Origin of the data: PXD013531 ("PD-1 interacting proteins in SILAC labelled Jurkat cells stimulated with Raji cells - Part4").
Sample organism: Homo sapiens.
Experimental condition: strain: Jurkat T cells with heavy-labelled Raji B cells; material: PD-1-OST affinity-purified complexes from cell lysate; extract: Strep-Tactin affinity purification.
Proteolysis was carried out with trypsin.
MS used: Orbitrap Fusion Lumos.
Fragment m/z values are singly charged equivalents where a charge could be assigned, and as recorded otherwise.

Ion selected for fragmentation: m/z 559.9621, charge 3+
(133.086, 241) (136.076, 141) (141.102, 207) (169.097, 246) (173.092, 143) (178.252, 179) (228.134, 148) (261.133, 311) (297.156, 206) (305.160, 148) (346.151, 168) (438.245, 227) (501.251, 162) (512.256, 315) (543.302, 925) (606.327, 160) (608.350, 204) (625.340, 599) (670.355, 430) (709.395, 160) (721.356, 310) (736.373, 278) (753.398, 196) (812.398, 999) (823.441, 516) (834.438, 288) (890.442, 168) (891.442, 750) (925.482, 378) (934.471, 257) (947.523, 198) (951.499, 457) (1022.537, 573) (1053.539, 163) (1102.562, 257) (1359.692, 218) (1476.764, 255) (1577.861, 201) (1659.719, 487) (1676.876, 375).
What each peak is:
mz,ion
512.256,y4
625.340,y5 +L
753.398,y6 +Q
812.398,b7
925.482,b8 +I
1053.539,b9 +Q
736.373,y6-NH3
Best hit: TMLHLTDIQLQDNK[+8.0142], probability 85%; something else, probability 15%
Mods: a heavy SILAC label on K14
Chemical formula: C65[13C]6H120N18[15N]2O24S
Monoisotopic mass: 1676.8647 Da
Explained intensity: 23%
From protein: Phosphatidylinositol-3-phosphatase SAC1 (SACM1L, Q9NTJ5)
Protein positions: 103-116
Protein's organism: Homo sapiens
Observed mass: 1676.864 Da
Order not shown by the fragments: T1-D7, Q11-K14